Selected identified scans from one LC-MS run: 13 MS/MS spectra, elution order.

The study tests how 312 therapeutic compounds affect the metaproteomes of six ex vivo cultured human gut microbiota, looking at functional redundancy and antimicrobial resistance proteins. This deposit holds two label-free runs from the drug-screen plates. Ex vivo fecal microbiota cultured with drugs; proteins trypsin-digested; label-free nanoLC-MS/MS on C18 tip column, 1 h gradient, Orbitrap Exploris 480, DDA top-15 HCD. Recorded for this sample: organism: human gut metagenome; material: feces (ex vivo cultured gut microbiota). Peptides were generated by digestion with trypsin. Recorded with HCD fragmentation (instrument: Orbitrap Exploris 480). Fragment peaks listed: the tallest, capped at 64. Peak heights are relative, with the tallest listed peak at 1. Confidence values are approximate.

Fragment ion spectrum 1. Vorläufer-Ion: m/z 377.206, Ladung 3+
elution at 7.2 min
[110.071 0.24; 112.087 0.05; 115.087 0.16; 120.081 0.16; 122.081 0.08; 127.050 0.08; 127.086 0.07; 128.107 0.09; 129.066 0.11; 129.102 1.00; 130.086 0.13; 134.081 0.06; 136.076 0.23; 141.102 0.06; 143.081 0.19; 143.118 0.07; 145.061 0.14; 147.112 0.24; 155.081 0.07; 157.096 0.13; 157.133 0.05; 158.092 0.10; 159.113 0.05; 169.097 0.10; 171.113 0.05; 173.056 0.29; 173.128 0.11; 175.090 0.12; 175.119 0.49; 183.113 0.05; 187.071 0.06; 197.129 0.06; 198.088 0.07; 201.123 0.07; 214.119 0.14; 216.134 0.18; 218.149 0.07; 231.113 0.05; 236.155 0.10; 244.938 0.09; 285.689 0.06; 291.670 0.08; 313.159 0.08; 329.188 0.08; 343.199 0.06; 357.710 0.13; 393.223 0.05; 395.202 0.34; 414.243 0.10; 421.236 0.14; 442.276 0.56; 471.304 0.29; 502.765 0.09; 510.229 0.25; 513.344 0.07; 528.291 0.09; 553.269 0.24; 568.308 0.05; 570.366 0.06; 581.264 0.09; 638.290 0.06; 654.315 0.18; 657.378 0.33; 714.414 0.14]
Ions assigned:
  129.102 y1-H2O
  147.112 y1
  714.414 y7
  357.710 y7^2+
  130.086 y1-NH3
  175.090 a2
  218.149 y2
  201.123 y2-NH3
Matches:
- MAAAAPAKAEAK: 90%
Elemental formula: C48H84N14O15S; Order taken from the database: M1-A5, P6-E10

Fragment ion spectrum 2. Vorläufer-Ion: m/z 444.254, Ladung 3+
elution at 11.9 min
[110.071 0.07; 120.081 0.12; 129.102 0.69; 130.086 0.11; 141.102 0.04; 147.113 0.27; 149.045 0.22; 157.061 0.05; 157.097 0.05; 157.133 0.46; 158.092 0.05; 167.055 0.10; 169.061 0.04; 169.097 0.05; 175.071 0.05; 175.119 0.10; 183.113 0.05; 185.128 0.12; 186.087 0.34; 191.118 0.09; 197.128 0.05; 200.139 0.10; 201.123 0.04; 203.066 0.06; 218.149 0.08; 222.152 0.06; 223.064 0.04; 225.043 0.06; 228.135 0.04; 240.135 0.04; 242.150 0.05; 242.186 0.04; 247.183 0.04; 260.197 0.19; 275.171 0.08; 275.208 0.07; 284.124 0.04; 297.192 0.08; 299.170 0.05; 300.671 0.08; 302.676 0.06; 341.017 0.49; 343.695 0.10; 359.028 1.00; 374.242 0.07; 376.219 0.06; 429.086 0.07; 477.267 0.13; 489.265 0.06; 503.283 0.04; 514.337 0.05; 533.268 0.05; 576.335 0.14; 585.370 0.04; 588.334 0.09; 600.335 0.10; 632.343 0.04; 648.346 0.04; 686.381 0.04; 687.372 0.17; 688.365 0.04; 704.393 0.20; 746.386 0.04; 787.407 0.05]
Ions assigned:
  129.102 y1-H2O
  147.113 y1
  120.081 Imm-F
  130.086 y1-NH3
  191.118 a2
  275.208 y2
  222.152 y4^2+
  533.268 b5
  514.337 y5
  746.386 b7
  632.343 b6
  585.370 y6
Matches:
- AFKDAVNAAPAKK: 90%
Elemental formula: C60H99N17O17; Order taken from the database: A1-A5, P10-A11

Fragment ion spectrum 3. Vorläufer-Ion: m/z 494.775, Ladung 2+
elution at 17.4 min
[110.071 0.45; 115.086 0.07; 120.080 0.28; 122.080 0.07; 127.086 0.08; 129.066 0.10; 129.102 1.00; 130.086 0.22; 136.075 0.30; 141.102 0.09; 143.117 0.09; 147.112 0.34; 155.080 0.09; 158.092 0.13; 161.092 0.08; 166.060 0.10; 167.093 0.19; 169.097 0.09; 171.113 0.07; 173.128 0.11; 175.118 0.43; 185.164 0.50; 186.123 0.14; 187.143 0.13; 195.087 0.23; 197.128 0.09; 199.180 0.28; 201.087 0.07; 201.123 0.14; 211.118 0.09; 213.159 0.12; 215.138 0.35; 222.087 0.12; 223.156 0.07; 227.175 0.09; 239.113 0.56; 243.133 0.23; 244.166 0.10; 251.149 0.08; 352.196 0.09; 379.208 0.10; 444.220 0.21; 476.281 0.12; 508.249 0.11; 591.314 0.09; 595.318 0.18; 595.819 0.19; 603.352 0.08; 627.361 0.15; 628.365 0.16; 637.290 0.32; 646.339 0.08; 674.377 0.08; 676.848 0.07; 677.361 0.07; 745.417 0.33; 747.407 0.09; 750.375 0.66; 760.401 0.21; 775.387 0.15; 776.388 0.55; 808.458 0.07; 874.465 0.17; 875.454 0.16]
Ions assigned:
  776.388 y7
  185.164 a2
  175.118 y1
  875.454 y8
  158.092 y1-NH3
  213.159 b2
  476.281 y4
  591.314 y5
Matches:
- LVGQDSLTR: 99%
Elemental formula: C41H73N13O15; Order taken from the database: G3-Q4, S6-T8

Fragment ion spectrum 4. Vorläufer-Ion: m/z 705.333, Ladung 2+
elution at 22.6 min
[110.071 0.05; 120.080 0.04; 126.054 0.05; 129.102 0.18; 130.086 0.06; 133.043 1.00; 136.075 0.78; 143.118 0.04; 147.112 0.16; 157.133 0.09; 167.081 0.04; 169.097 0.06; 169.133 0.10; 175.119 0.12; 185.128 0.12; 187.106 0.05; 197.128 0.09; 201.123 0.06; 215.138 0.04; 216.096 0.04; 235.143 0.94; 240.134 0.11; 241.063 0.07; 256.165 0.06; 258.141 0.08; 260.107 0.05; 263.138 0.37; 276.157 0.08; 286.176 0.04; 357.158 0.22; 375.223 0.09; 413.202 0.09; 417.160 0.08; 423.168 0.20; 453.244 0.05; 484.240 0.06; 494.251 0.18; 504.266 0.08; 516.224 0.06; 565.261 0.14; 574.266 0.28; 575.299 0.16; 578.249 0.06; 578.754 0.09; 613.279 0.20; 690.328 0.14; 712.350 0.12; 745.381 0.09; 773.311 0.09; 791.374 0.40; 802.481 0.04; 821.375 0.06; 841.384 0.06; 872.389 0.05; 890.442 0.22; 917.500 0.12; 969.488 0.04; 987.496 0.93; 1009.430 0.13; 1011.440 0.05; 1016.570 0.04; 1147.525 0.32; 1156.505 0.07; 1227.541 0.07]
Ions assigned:
  133.043 Imm-C(cam)
  235.143 a2
  987.496 y9
  136.075 Imm-Y
  791.374 y7
  263.138 b2
  1147.525 y10
  574.266 y10^2+
  890.442 y8
  357.158 VC[Carbamidomethyl]P internal
  423.168 b3
  613.279 PVTDAE internal
  129.102 y1-H2O
  494.251 y9^2+
  575.299 y5
  147.112 y1
  690.328 y6
  565.261 y10-H2O^2+
  169.133 PV-CO internal
  413.202 PVTD internal
  197.128 PV internal
  375.223 y3
  504.266 y4
  276.157 y2
  258.141 y2-H2O
  417.160 TDAE internal
  484.240 PVTDA internal
  201.123 VT internal
  130.086 y1-NH3
  260.107 VC[Carbamidomethyl] internal
  969.488 y9-H2O
Matches:
- YVC[Carbamidomethyl]PVTDAEVEK: 99%
Elemental formula: C61H96N14O22S; Order taken from the database: Y1-V2

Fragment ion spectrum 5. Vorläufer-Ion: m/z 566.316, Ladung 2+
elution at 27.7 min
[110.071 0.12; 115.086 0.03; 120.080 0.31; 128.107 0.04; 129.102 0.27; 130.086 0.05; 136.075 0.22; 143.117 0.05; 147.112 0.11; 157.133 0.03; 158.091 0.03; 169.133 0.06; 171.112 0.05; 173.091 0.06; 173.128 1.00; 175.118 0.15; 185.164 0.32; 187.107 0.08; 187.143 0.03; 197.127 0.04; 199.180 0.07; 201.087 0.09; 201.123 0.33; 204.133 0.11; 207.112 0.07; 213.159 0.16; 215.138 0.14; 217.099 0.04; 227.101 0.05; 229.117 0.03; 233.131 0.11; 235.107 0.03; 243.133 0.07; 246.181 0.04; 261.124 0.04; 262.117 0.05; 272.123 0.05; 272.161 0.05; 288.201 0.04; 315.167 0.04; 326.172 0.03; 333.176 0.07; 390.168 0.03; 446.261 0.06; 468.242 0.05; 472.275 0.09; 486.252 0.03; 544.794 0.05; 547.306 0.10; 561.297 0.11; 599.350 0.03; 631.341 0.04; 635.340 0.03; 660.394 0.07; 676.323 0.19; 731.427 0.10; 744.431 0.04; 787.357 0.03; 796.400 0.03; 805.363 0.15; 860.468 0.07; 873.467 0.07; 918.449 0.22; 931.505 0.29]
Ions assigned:
  173.128 a2
  201.123 b2
  931.505 y9
  129.102 y1-H2O
  204.133 y2
  147.112 y1
  731.427 y7
  547.306 y5
  187.107 y2-NH3
  333.176 y3
  860.468 y8
  660.394 y6
  446.261 y4
  272.123 AEA internal
  130.086 y1-NH3
  272.161 b3
  315.167 y3-H2O
Matches:
- TVAEALTLEGK: 99%
Elemental formula: C49H86N12O18; Order taken from the database: T1-V2

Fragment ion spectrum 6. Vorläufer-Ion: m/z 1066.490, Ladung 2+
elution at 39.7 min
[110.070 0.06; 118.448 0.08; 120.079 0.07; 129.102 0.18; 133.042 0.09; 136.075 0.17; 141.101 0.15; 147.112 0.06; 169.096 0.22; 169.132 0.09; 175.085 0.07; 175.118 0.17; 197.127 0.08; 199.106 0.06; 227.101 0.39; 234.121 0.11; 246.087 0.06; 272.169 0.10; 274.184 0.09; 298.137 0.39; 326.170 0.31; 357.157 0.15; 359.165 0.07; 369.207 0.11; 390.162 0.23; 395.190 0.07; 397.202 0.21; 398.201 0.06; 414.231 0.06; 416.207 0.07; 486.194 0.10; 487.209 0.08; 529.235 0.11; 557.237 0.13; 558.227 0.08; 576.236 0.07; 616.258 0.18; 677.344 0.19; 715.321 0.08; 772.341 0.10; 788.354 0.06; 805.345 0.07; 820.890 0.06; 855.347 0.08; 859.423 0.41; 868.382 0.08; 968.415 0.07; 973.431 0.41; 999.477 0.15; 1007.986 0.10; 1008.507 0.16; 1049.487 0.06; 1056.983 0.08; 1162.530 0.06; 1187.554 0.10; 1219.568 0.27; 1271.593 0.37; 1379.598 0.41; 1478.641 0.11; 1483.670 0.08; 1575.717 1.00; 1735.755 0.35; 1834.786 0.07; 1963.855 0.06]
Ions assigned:
  1575.717 y13
  973.431 y16-H2O^2+
  1379.598 y11
  227.101 PE internal
  298.137 b3
  1735.755 y14
  326.170 PEV internal
  1219.568 y10
  169.096 b2
  397.202 b4
  175.118 y1
  136.075 Imm-Y
  357.157 VC[Carbamidomethyl]P internal
  141.101 a2
  999.477 y8
  557.237 b5
  369.207 a4
  1478.641 y12
  133.042 Imm-C(cam)
  169.132 PV-CO internal
  274.184 y2
  868.382 y14^2+
  197.127 PV internal
  1834.786 y15
  120.079 Imm-F
  1162.530 y9
  788.354 y13^2+
  199.106 PE-CO internal
  1963.855 y16
Matches:
- APEVC[Carbamidomethyl]PVC[Carbamidomethyl]GYSQAYFEVR: 90%
Elemental formula: C94H138N24O29S2; Order taken from the database: A1-P2, S11-E16

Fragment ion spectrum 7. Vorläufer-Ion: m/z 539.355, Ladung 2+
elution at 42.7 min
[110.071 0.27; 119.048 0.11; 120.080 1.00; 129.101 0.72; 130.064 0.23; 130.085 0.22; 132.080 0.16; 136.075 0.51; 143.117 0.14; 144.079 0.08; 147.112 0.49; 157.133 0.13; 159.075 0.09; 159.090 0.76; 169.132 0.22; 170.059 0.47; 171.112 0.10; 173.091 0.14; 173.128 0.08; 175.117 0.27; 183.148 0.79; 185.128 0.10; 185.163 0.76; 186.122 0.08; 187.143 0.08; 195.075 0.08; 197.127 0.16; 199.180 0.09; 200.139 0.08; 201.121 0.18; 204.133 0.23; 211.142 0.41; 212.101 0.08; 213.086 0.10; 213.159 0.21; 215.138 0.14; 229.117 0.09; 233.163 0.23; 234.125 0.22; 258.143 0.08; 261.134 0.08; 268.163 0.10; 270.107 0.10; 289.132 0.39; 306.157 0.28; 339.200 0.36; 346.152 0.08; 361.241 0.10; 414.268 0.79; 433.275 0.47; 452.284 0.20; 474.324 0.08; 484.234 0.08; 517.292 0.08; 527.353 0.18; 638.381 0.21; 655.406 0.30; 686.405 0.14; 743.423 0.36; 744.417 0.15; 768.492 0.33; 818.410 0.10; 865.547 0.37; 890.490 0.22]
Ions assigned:
  414.268 y4
  185.163 a2
  129.101 y1-H2O
  147.112 y1
  433.275 y8^2+
  865.547 y8
  339.200 PLQ internal
  768.492 y7
  655.406 y6
  204.133 y2
  130.085 y1-NH3
  213.159 b2
  638.381 y6-NH3
  452.284 LPLQ internal
  527.353 y5
  268.163 PLG internal
  186.122 y2-H2O
Matches:
- VLPLQLPLGK: 99%
Elemental formula: C52H92N12O12; Order taken from the database: V1-L2, P7-L8
Probable co-eluting peptide: WFGPDLTIK, 2+, precursor 538.79. Ions: y3 361.241, y4 474.324, y6 686.405, y7 743.423, y8 890.490

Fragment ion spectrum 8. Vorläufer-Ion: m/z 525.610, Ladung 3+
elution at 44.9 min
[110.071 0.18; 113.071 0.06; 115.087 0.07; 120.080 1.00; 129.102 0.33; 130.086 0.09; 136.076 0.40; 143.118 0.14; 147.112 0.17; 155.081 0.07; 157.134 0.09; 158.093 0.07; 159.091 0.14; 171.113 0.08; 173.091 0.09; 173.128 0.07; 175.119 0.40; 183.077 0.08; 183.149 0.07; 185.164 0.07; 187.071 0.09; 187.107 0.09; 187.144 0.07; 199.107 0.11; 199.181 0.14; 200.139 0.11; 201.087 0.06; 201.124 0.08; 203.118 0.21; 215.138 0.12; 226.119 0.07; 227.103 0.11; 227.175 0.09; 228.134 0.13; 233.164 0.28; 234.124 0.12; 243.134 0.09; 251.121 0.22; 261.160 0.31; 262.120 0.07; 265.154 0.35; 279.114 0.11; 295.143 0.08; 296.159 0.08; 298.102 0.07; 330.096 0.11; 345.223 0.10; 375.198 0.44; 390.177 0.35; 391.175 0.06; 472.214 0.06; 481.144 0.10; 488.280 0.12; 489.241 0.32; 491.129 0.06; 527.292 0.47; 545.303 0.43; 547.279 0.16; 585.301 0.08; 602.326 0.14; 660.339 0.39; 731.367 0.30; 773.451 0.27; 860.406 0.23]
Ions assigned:
  120.080 Imm-F
  527.292 y5-H2O
  375.198 y3
  545.303 y5
  175.119 y1
  660.339 y6
  390.177 b3
  489.241 b4
  731.367 y7
  860.406 y8
  199.181 LI-CO internal
  602.326 b5
  143.118 GL-CO internal
  228.134 QV internal
  215.138 IE-CO internal
  234.124 a2
  488.280 y4
  200.139 QV-CO internal
  187.071 AD internal
  173.091 EA-CO internal
  243.134 IE internal
  227.175 LI internal
  183.077 EA-H2O internal
  171.113 GL internal
  585.301 b5-NH3
  262.120 b2
  158.093 y1-NH3
  472.214 b4-NH3
  201.087 EA internal
Matches:
- NFQVLIEADGLAER: 99%
Elemental formula: C69H111N19O23; Order taken from the database: N1-F2, A12-E13

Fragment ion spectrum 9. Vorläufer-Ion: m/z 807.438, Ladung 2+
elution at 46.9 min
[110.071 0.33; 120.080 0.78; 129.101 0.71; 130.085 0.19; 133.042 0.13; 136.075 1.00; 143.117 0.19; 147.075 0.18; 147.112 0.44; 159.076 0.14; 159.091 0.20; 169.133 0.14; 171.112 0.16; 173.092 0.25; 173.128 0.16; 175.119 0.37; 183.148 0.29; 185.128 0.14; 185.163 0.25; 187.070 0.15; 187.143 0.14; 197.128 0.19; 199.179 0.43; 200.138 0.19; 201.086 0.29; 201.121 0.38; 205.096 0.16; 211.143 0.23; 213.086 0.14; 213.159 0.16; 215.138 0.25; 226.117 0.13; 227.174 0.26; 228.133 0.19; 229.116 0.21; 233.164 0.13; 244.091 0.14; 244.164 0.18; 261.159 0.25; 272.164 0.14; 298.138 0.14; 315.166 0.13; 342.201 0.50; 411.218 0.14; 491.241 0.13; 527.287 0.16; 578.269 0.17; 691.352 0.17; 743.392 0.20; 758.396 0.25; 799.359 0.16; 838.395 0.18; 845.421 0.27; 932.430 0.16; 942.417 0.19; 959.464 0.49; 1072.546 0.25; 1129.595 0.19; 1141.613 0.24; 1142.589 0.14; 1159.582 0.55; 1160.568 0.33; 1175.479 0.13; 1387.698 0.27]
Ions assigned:
  1159.582 y10
  342.201 b3
  959.464 y8
  199.179 a2
  175.119 y1
  845.421 y7
  1387.698 y12
  227.174 b2
  758.396 y6
  1072.546 y9
  159.091 Imm-W
  315.166 SLN internal
Matches:
- LLDISLNSPNSWVR: 99%
Elemental formula: C72H116N20O22; Order taken from the database: P9-V13

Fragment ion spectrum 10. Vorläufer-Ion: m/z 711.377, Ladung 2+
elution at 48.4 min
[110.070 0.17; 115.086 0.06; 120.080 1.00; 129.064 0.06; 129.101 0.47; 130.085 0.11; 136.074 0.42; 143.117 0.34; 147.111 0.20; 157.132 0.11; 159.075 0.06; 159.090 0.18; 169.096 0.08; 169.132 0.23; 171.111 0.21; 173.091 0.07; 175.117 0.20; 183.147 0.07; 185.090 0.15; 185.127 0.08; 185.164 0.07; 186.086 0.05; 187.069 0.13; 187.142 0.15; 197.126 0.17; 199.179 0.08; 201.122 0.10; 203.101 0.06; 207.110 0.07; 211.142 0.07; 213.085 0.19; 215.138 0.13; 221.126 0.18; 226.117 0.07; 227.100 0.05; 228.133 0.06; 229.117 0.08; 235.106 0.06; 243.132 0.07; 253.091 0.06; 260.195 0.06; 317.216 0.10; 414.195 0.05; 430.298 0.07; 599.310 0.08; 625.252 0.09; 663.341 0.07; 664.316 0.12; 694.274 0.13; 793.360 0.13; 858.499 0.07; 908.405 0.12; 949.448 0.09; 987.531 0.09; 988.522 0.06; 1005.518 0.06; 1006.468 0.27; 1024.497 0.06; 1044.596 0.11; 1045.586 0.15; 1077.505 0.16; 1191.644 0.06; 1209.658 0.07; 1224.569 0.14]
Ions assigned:
  120.080 Imm-F
  129.101 y1-H2O
  147.111 y1
  213.085 b2-H2O
  1044.596 y10
  130.085 y1-NH3
  317.216 y3
  430.298 y4
  203.101 a2
  260.195 y2
  1191.644 y11
Matches:
- ETFGEELSVIGLK: 99%
Elemental formula: C64H104N14O22; Order taken from the database: E1-T2, G4-V9

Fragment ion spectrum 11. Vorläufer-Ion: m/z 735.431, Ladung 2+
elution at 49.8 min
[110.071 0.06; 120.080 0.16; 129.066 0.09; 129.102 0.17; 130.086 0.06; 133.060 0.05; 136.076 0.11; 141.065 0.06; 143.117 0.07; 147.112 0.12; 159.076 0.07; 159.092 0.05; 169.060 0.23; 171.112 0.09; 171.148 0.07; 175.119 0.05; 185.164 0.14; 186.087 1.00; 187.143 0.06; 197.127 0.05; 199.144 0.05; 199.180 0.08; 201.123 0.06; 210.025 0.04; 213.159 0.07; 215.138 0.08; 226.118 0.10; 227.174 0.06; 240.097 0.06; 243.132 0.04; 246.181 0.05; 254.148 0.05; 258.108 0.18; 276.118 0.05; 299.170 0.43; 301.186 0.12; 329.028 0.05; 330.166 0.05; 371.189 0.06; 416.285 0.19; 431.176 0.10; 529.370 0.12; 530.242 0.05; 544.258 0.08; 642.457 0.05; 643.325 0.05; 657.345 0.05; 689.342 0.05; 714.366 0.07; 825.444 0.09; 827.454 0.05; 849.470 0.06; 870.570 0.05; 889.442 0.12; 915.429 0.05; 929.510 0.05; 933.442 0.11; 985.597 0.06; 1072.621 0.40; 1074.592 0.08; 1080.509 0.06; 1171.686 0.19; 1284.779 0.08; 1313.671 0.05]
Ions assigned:
  186.087 b2
  299.170 b3
  1072.621 y10
  169.060 b2-NH3
  416.285 y4
  1171.686 y11
  129.102 y1-H2O
  185.164 LV-CO internal
  147.112 y1
  529.370 y5
  431.176 SDDI internal
  171.112 IG internal
  1284.779 y12
  199.180 II-CO internal
  213.159 LV internal
  143.117 IG-CO internal
  985.597 y9
  227.174 II internal
  130.086 y1-NH3
  246.181 y2
  642.457 y6
  870.570 y8
Matches:
- GQLVSDDIIIGLVK: 99%
Elemental formula: C66H116N16O21; Order taken from the database: G1-Q2, D7-I8, G11-L12

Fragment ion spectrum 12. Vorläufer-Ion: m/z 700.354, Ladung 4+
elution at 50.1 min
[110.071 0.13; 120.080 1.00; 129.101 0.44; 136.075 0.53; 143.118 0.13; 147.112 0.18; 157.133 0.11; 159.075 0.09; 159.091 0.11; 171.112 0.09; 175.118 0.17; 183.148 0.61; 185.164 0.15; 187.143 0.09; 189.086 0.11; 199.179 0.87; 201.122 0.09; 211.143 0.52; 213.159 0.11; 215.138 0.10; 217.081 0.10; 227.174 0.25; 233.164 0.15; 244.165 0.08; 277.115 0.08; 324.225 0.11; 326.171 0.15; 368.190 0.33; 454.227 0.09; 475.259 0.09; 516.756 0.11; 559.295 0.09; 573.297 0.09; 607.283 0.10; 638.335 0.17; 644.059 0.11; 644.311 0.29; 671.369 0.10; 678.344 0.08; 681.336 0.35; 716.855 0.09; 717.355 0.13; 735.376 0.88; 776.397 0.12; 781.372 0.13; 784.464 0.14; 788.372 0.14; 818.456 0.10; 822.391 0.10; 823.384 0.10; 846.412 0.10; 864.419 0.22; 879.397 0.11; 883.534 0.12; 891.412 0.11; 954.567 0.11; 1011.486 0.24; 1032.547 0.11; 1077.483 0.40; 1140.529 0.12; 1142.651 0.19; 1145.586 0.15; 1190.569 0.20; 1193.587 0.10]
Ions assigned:
  120.080 Imm-F
  735.376 y6
  199.179 a2
  183.148 IP-CO internal
  136.075 Imm-Y
  211.143 IP internal
  129.101 y1-H2O
  368.190 y6^2+
  227.174 b2
  1011.486 y8
  864.419 y7
  147.112 y1
  326.171 PID internal
  110.071 Imm-H
  717.355 y6-H2O
  143.118 GL-CO internal
  1140.529 y9
  159.091 y4^3+
  324.225 b3
  189.086 TD-CO internal
  215.138 LT internal
  846.412 b23^3+
  217.081 TD internal
  454.227 PIDQ internal
  187.143 LT-CO internal
  171.112 GL internal
  475.259 y4
  277.115 EF internal
Matches:
- LIPIDQLAHEAGLTDAEFEPYGRDK: 90%
Elemental formula: C125H192N32O41; Order taken from the database: I4-A16, P20-Y21, G22-R23

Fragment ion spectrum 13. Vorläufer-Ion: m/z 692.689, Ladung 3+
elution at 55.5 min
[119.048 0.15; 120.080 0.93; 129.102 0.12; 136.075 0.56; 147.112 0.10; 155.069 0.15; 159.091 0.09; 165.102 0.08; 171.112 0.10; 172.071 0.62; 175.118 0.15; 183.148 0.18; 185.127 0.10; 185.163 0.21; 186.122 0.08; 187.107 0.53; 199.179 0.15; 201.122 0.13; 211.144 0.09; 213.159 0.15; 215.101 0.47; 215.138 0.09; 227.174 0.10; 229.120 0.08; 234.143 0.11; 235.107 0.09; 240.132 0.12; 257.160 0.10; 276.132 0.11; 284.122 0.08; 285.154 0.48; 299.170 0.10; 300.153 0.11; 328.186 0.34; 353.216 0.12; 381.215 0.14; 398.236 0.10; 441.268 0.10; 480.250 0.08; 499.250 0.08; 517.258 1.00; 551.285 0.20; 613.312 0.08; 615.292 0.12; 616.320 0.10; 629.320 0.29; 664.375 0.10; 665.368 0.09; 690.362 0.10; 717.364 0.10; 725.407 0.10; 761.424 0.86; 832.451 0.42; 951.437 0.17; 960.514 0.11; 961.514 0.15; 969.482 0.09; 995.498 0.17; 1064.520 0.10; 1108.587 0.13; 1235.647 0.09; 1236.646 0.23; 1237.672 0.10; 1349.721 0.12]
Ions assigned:
  517.258 y5
  172.071 b2
  285.154 b3
  328.186 DVL internal
  995.498 b10-NH3
  951.437 y9
  381.215 b4-NH3
  1108.587 b11-NH3
  129.102 y1-H2O
  234.143 y2
  300.153 y6-NH3^2+
  257.160 a3
  147.112 y1
  616.320 y6
  1064.520 y10
  717.364 y7
  398.236 b4
  284.122 PGE internal
  499.250 y5-H2O
Matches:
- GNLIADITDVLSM[Oxidation]TVPGESK: 99%
Elemental formula: C88H150N22O33S; Order taken from the database: G1-N2, A5-V10, S12-M13, P16-E18